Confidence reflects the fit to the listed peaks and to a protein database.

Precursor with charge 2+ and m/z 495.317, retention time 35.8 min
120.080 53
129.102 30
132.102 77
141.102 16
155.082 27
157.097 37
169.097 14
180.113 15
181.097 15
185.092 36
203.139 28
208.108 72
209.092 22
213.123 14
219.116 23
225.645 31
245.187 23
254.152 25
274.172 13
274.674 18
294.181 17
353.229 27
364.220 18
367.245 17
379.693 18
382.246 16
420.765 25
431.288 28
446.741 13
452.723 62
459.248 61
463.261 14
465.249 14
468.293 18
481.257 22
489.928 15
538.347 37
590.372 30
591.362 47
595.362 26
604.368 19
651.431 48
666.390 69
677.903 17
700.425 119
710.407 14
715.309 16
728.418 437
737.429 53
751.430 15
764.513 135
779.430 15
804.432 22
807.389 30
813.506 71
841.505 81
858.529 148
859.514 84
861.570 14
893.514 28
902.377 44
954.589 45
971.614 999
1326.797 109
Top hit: QPILRHLL (0.99)
PTMs: none
Molecular formula: C46H80N14O10
Theoretical neutral mass: 988.6182 Da
Share of listed intensity explained: 34%
Cleavages seen: 7 of 7
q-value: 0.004
Protein match: Kinesin-like protein KIF22 (KIF22, Q14807)
Taxon: Homo sapiens
Residues whose order the peaks leave open: none
Identified fragments:
120.080 53 none
129.102 30 none
132.102 77 y1
141.102 16 none
155.082 27 none
157.097 37 none
169.097 14 none
180.113 15 none
181.097 15 none
185.092 36 none
203.139 28 none
208.108 72 b2-18
209.092 22 b2-17
213.123 14 none
219.116 23 none
225.645 31 none
245.187 23 y2
254.152 25 none
274.172 13 none
274.674 18 none
294.181 17 none
353.229 27 none
364.220 18 b6-18^2
367.245 17 none
379.693 18 none
382.246 16 y3
420.765 25 b7-18^2
431.288 28 y7^2
446.741 13 none
452.723 62 none
459.248 61 none
463.261 14 none
465.249 14 none
468.293 18 none
481.257 22 none
489.928 15 none
538.347 37 y4
590.372 30 b5-18
591.362 47 b5-17
595.362 26 none
604.368 19 none
651.431 48 y5
666.390 69 none
677.903 17 none
700.425 119 none
710.407 14 none
715.309 16 none
728.418 437 b6-17
737.429 53 none
751.430 15 none
764.513 135 y6
779.430 15 none
804.432 22 none
807.389 30 none
813.506 71 none
841.505 81 b7-17
858.529 148 b7
859.514 84 none
861.570 14 y7
893.514 28 none
902.377 44 none
954.589 45 none
971.614 999 none
1326.797 109 none

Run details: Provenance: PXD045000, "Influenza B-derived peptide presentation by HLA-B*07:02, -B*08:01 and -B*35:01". The sample under study is from Homo sapiens. Experimental condition: strain: C1R.B*07:02; material: B-lymphoblastoid cells; genotype: transfected with HLA-B*07:02; treatment: uninfected; extract: HLA class I peptides immunopurified with W6/32 antibody; fraction: pool 3. Note that the peptides were measured with no protease digestion. Instrument used: Q Exactive.